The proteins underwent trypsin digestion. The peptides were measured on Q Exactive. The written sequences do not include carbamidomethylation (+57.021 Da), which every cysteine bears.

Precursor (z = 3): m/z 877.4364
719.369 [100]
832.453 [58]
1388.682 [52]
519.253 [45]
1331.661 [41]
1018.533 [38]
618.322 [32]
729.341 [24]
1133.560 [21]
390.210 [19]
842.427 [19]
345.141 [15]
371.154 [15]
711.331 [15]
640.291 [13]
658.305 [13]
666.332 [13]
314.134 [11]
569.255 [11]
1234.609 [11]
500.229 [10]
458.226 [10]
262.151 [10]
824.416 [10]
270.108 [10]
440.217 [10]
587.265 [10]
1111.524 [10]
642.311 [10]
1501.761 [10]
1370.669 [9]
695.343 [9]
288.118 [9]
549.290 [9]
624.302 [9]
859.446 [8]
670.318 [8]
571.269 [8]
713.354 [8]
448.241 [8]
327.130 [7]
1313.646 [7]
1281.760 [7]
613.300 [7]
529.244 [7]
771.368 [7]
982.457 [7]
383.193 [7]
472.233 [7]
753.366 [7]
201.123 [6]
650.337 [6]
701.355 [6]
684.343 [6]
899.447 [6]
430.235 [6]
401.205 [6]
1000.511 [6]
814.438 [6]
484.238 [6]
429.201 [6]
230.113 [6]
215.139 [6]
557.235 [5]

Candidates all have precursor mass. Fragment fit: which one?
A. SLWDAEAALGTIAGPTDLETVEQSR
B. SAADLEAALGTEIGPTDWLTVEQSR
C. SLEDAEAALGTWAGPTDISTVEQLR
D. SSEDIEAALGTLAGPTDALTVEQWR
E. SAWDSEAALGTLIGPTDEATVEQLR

It is B, SAADLEAALGTEIGPTDWLTVEQSR.

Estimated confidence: 0.99
Marked peaks:
y6	719.369
y7	832.453
y12	1388.682
y4	519.253
y11	1331.661
y8	1018.533
y5	618.322
b8	729.341
y9	1133.560
y3	390.210
b9	842.427
b4	345.141
internal-GPTD	371.154
b8-H2O	711.331
b7-H2O	640.291
b7	658.305
y11++	666.332
internal-PTD	314.134
b6-H2O	569.255
y10	1234.609
b5	458.226
y2	262.151
b9-H2O	824.416
internal-GTE-H2O	270.108
b5-H2O	440.217
b6	587.265
b12-H2O	1111.524
y13	1501.761
y12-H2O	1370.669
internal-GTE	288.118
b4-H2O	327.130
y11-H2O	1313.646
internal-PTDWL	613.300
internal-TV	201.123
y6-H2O	701.355
b10	899.447
internal-LGTE	401.205
y7-H2O	814.438
internal-ADLE	429.201
b3	230.113
internal-LT	215.139